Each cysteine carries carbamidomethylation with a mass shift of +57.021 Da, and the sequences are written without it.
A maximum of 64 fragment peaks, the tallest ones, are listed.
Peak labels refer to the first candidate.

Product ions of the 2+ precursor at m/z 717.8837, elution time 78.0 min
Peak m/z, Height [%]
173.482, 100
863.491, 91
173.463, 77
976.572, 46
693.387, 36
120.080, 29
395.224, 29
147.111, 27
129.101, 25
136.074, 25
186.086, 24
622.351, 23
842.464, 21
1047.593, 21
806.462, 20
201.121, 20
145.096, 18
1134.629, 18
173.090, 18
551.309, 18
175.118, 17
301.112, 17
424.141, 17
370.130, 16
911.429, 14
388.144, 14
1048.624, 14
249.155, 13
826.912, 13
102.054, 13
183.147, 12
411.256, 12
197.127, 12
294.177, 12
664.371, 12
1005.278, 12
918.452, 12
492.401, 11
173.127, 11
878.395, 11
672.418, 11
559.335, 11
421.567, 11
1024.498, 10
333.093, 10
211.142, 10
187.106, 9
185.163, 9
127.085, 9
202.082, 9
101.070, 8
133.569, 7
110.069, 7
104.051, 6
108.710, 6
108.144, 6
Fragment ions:
147.111 → y1 +K
395.224 → y3 +FT
551.309 → y5 +GV
622.351 → y6 +A
693.387 → y7 +A
806.462 → y8 +L
863.491 → y9 +G
976.572 → y10 +L
1134.629 → y12 +SA
186.086 → b2 +AN
301.112 → b3 +D
388.144 → b4 +S
129.101 → y1-H2O
370.130 → b4-H2O
120.080 → F immonium
Assignment: ANDSALGLAAGVFTK
Confidence: almost certain
Modifications: none; Elemental formula: C63H103N17O21; Calculated monoisotopic mass: 1433.7514 Da; Precursor mass error: +1.0 ppm; Explained intensity: 40%; Cleavages seen: 11 of 14; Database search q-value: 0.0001; Neutral mass: 1433.753 Da; Residues the ladder does not order: A1-N2, G11-V12, F13-T14

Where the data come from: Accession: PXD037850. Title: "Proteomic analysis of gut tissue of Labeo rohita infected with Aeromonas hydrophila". Taxon: Labeo rohita. Sample details: material: intestine tissue; treatment: vehicle (PBS injection); time: 48 hours post infection. The digesting enzyme was trypsin. These are HCD spectra acquired on Orbitrap Fusion.